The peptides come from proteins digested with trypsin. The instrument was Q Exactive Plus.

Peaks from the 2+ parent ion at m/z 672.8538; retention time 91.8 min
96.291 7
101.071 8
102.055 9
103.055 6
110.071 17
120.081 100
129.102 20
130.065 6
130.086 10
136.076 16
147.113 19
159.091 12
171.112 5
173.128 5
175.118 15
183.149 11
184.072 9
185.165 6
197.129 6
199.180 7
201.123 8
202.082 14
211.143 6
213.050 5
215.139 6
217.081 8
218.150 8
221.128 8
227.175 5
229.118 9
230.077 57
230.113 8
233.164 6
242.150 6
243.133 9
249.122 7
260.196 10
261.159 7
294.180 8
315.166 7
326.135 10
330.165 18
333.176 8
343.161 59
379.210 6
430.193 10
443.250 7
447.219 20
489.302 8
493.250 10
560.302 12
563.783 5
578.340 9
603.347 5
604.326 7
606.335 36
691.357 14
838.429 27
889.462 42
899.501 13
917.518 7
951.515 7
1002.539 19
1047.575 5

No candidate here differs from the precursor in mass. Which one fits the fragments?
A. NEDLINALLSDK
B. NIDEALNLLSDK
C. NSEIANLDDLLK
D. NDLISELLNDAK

Answer: D

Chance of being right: 0.99
Annotated peaks: immonium E (102.055), y1-H2O (129.102), y1-NH3 (130.086), y1 (147.113), y2-NH3 (201.123), a2 (202.082), b2-NH3 (213.050), y2 (218.150), b2 (230.077), a3 (315.166), b3-NH3 (326.135), internal ISE (330.165), y3 (333.176), b3 (343.161), y4-NH3 (430.193), internal LISE (443.250), y4 (447.219), y5 (560.302), y8 (889.462), y9 (1002.539)